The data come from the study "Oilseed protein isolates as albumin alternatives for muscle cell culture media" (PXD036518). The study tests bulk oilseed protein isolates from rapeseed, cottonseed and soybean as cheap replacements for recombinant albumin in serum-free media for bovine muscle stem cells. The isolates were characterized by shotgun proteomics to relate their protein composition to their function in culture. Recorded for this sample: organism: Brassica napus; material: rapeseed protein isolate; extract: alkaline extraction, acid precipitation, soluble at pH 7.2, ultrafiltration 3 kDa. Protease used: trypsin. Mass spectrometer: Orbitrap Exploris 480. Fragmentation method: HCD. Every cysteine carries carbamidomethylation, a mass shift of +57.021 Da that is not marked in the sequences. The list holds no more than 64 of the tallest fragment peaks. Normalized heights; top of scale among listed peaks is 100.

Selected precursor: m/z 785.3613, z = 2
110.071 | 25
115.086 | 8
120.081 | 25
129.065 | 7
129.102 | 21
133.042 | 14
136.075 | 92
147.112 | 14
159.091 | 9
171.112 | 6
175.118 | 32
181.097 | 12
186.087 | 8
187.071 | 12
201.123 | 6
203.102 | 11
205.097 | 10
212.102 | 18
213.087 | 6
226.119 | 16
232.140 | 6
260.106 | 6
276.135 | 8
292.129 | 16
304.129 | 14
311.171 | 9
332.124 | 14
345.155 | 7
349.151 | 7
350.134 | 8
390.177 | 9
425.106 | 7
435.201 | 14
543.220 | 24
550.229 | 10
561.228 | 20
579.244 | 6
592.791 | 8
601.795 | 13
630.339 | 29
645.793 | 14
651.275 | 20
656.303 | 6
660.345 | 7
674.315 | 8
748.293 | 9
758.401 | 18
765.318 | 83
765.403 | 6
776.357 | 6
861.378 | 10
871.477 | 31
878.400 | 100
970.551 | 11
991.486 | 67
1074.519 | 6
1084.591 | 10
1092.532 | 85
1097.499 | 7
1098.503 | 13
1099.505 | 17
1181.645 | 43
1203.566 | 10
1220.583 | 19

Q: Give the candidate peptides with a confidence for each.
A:
* EGYQTLLNTDMER, 99%

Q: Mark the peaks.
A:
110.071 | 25 n/a
115.086 | 8 n/a
120.081 | 25 n/a
129.065 | 7 n/a
129.102 | 21 n/a
133.042 | 14 n/a
136.075 | 92 immonium Y
147.112 | 14 n/a
159.091 | 9 n/a
171.112 | 6 n/a
175.118 | 32 y1
181.097 | 12 n/a
186.087 | 8 n/a
187.071 | 12 b2
201.123 | 6 n/a
203.102 | 11 n/a
205.097 | 10 n/a
212.102 | 18 n/a
213.087 | 6 n/a
226.119 | 16 n/a
232.140 | 6 n/a
260.106 | 6 n/a
276.135 | 8 n/a
292.129 | 16 int(YQ)
304.129 | 14 n/a
311.171 | 9 n/a
332.124 | 14 b3-H2O
345.155 | 7 n/a
349.151 | 7 int(GYQ)
350.134 | 8 b3
390.177 | 9 n/a
425.106 | 7 n/a
435.201 | 14 y3
543.220 | 24 n/a
550.229 | 10 y4
561.228 | 20 b5-H2O
579.244 | 6 b5
592.791 | 8 n/a
601.795 | 13 y10-H2O^2+
630.339 | 29 n/a
645.793 | 14 n/a
651.275 | 20 y5
656.303 | 6 n/a
660.345 | 7 n/a
674.315 | 8 b6-H2O
748.293 | 9 y6-NH3
758.401 | 18 n/a
765.318 | 83 y6
765.403 | 6 n/a
776.357 | 6 precursor-H2O^2+
861.378 | 10 y7-NH3
871.477 | 31 n/a
878.400 | 100 y7
970.551 | 11 n/a
991.486 | 67 y8
1074.519 | 6 y9-H2O
1084.591 | 10 n/a
1092.532 | 85 y9
1097.499 | 7 n/a
1098.503 | 13 n/a
1099.505 | 17 n/a
1181.645 | 43 n/a
1203.566 | 10 y10-NH3
1220.583 | 19 y10